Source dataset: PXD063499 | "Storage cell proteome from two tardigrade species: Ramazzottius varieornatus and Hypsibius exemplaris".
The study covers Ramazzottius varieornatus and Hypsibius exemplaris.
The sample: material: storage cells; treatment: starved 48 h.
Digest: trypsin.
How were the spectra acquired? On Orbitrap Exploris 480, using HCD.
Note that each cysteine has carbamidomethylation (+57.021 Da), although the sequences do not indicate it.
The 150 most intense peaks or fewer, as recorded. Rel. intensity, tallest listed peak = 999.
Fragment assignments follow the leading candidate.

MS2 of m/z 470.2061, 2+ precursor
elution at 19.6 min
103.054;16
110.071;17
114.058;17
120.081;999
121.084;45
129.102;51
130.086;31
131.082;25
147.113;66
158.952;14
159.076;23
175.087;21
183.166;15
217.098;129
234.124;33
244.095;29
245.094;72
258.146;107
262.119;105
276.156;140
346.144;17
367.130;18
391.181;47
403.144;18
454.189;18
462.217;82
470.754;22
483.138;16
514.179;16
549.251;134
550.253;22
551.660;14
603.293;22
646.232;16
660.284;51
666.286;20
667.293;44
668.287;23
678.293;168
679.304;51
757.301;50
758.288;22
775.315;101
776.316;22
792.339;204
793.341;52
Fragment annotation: y1+ = 147.113, y2+ = 276.156, y3+ = 391.181, y4+ = 462.217, y5+ = 549.251, y6+ = 678.293, y7+ = 792.339, b2+ = 262.119, y1-H2O+ = 129.102, y1-NH3+ = 130.086, y2-H2O+ = 258.146, y6-H2O+ = 660.284, y7-NH3+ = 775.315, b2-NH3+ = 245.094, a2+ = 234.124, SA-CO internal = 131.082, SA internal = 159.076, NE internal = 244.095, ESAD internal = 403.144, Imm-F = 120.081, Imm-F isotope = 121.084, y5+ isotope = 550.253, y7-NH3+ isotope = 776.316, y7+ isotope = 793.341
Putative IDs:
- FNESADEK (99%)
Chemical formula: C39H58N10O17; Theoretical neutral mass: 938.3981 Da; Share of listed intensity explained: 81%; Bonds covered: 7 of 7; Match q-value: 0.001; From protein: ATP synthase subunit alpha (RvY_01714-1, A0A1D1UHH3); Residues: 235-242; Measured neutral mass: 938.398 Da; Order taken from the database: none